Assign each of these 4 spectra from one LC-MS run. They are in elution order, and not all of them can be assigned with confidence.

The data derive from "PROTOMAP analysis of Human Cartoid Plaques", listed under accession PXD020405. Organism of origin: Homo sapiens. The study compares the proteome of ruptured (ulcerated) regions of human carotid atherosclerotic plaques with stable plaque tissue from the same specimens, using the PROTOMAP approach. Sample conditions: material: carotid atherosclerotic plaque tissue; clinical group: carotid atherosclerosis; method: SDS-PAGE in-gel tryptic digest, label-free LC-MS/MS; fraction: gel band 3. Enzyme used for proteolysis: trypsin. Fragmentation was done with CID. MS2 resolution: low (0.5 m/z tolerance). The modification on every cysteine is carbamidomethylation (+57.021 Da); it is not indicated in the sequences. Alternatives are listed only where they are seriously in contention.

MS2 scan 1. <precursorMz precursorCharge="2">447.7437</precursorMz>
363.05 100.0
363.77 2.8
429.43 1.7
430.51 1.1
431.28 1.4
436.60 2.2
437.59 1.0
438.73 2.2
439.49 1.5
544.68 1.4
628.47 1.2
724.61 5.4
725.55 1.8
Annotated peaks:
parent-H2O²⁺ 438.73
Candidate: GEPGKPGPR
Reliability: 0.60
Neutral mass: 893.473 Da

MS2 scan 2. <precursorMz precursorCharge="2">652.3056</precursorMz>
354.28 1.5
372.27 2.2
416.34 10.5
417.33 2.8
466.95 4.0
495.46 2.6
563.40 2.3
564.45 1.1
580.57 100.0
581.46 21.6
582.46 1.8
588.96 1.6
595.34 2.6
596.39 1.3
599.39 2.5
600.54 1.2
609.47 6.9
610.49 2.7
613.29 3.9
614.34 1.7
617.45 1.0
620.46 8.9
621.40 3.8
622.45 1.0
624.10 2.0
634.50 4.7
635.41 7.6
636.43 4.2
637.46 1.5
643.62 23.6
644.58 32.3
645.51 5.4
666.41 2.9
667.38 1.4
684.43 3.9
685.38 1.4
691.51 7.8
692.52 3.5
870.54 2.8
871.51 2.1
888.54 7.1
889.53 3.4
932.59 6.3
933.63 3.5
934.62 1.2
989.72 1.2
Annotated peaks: none
Candidate: unassigned
Neutral mass: 1302.597 Da

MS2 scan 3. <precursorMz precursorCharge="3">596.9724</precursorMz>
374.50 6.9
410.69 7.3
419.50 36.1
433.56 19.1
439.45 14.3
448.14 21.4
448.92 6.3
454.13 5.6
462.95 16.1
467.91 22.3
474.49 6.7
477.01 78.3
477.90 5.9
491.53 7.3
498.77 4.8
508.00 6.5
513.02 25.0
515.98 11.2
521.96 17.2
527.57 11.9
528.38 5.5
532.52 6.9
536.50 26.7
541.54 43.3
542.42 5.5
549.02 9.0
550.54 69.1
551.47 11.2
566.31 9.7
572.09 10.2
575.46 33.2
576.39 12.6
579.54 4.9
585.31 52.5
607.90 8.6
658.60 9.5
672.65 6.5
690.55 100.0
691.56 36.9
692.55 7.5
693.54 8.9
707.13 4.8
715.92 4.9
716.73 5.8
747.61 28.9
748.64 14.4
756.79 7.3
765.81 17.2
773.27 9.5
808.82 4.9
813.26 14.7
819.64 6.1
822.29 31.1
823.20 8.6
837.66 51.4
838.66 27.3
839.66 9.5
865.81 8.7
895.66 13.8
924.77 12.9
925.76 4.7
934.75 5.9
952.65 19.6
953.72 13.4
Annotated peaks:
b6²⁺ 419.50
y7²⁺ 433.56
b7²⁺ 462.95
y8²⁺ 477.01
y9²⁺ 550.54
b5 690.55
b5 M+1 691.56
b12²⁺ 765.81
b13-H2O²⁺ 813.26
b6-H2O 819.64
b13²⁺ 822.29
b6 837.66
b6 M+1 838.66
y7 865.81
b7 924.77
b7 M+1 925.76
y8 952.65
y8 M+1 953.72
Candidate: ERKEM[Oxidation]FSYLSNQIK
Reliability: 0.25
Neutral mass: 1787.895 Da

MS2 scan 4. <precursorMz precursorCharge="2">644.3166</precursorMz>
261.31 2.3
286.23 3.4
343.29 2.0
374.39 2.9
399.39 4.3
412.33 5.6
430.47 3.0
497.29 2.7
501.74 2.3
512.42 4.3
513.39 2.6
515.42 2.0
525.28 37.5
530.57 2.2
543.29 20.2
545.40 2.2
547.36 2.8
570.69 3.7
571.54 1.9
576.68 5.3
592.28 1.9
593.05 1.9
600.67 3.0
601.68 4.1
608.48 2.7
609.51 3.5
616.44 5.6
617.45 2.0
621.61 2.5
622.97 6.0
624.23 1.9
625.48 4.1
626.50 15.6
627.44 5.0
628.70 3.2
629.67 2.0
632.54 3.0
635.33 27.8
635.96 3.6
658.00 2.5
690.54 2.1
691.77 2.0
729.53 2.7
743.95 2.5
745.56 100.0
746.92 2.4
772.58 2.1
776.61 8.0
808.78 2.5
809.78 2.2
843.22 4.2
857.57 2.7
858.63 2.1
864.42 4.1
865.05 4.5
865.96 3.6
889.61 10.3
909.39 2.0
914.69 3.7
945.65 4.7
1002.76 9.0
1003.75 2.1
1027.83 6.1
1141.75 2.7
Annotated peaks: none
Candidate: unassigned
Neutral mass: 1286.619 Da